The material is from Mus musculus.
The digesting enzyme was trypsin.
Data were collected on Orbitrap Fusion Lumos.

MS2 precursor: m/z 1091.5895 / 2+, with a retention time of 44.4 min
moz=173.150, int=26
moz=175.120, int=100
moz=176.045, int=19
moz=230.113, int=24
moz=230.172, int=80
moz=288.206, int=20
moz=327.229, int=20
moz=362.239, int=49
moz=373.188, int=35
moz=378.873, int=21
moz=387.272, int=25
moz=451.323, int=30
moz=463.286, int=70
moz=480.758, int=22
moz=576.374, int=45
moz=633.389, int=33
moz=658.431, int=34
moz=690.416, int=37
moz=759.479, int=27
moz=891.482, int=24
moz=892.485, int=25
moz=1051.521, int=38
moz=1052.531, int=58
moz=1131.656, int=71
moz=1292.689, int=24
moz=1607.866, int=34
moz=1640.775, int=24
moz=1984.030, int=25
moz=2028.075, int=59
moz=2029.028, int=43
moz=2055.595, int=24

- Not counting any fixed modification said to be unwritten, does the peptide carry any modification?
  Yes, list a TMTpro tag on the N-terminus and carbamidomethylation on C8.

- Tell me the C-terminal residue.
  Arginine, R.

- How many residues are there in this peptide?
  The peptide is 18 residues long.

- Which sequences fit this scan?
  (+304.21)-GTLGGSNC(+57.02)PFQTTVAVLR
Assignment confidence: high, 99%

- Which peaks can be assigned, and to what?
  y1+	175.120
y10+	1131.656
b2+	463.286
b1+	362.239
b3+	576.374
b8+	1051.521
b5+	690.416
internal PFQ	373.188
y6+	658.431
b4+	633.389
y7+	759.479
y3+	387.272
b7+ M+1	892.485
internal QT	230.113
b7+	891.482
y2+	288.206

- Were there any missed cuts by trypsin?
  There are none.